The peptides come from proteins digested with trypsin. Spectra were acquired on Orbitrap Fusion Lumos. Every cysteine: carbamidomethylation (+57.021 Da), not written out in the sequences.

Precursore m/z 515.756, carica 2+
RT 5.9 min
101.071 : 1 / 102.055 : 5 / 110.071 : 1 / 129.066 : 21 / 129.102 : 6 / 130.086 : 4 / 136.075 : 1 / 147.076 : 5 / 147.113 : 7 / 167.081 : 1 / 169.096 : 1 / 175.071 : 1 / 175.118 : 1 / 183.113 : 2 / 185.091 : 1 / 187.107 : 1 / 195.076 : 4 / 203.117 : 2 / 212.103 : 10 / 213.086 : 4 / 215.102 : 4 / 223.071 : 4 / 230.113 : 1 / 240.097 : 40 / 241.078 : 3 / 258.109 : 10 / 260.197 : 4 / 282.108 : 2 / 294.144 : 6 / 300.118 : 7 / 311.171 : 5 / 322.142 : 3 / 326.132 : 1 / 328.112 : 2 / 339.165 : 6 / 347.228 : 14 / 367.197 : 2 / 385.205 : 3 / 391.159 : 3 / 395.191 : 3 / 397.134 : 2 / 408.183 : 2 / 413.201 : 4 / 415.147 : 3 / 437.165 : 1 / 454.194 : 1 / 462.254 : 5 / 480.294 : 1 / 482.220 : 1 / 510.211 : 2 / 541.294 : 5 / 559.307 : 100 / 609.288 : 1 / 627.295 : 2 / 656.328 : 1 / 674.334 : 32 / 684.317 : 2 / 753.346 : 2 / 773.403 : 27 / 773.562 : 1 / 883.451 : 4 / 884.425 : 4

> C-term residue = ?
K = lysine.

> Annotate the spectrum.
y1 at 147.113 | y2 at 260.197 | y3 at 347.228 | y4 at 462.254 | y5 at 559.307 | y6 at 674.334 | y7 at 773.403 | b2 at 258.109 | y1-H2O at 129.102 | y1-NH3 at 130.086 | y5-H2O at 541.294 | y6-H2O at 656.328 | y8-H2O at 883.451 | b2-H2O at 240.097 | b3-H2O at 339.165 | b4-H2O at 454.194 | a1 at 102.055 | a2 at 230.113 | int(DP-CO) at 185.091 | int(VD-CO) at 187.107 | int(DP) at 213.086 | int(VD) at 215.102 | int(PDS-H2O) at 282.108 | int(PDS) at 300.118 | int(DPD) at 328.112 | int(PDSL) at 413.201 | int(DPDS) at 415.147 | imm. Q at 101.071

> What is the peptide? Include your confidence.
#1 EQVDPDSLK | 0.99

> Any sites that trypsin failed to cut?
The peptide contains none.

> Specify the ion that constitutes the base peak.
Ion: y5. m/z: 559.307. Corresponds to the last 5 residues (PDSLK), charge 1+.